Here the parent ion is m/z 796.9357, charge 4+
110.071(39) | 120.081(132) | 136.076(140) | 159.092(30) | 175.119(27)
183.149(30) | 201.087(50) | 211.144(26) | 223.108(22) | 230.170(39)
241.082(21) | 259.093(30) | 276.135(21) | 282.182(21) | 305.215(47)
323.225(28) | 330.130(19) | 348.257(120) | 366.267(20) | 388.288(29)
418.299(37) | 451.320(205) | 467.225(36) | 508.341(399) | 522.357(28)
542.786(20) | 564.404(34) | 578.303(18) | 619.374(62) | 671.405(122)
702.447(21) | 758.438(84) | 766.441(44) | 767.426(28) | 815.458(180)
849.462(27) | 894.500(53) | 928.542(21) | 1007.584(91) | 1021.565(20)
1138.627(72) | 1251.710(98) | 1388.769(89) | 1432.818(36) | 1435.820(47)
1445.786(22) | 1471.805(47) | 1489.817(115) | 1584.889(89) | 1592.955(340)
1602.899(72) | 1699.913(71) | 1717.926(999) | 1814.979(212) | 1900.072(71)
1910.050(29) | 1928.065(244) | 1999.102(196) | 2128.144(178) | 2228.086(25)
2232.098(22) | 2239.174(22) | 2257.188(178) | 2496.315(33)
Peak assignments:
* 1717.926 = b12
* 508.341 = y2
* 1928.065 = b14
* 1814.979 = b13
* 451.320 = y1
* 1999.102 = b15
* 815.458 = y5
* 2128.144 = b16
* 2257.188 = b17
* 136.076 = Imm-Y
* 120.081 = Imm-F
* 671.405 = y3
* 1489.817 = b10
* 1251.710 = b8
* 1007.584 = b6
* 1388.769 = b9
* 1584.889 = b11-H2O
* 758.438 = y4
* 1138.627 = b7
* 1602.899 = b11
* 1900.072 = a14
* 1699.913 = b12-H2O
* 619.374 = b3
* 894.500 = b5
* 201.087 = internal-AE
* 305.215 = cleaved tag
* 1471.805 = b10-H2O
* 766.441 = b4
* 110.071 = Imm-H
* 467.225 = internal-HTLD
* 2496.315 = b20-H2O
* 183.149 = internal-PL-CO
* 259.093 = internal-EE
* 1910.050 = b14-H2O
* 211.144 = internal-PL
* 2239.174 = b17-H2O
* 276.135 = internal-FQ
* 928.542 = y6
* 241.082 = internal-EE-H2O
* 282.182 = internal-PLA
* 330.130 = internal-AEE
Hits: {"[TMTpro]-NSIFQLMIHTLDPLAEELGSYGK[TMTpro]": 0.99}
Modifications: a TMTpro tag on the N-terminus and a TMTpro tag on K23
Formula: C132[13C]14H232N30[15N]4O42S
Calculated mass: 3183.7135 Da
Mass error: +0.1 ppm
Protein's organism: Rattus norvegicus
Measured neutral mass: 3183.714 Da
Order taken from the database: N1-I3

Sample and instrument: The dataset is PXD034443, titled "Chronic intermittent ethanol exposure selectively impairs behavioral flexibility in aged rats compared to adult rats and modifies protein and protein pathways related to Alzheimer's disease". The specimen is from Rattus norvegicus. Sample details: material: hippocampus; time: aged (70 weeks old at start); tmt mix: ethanol gavage and water gavage rats; fraction: 5. Proteolysis: trypsin. Spectra were acquired on Q Exactive HF.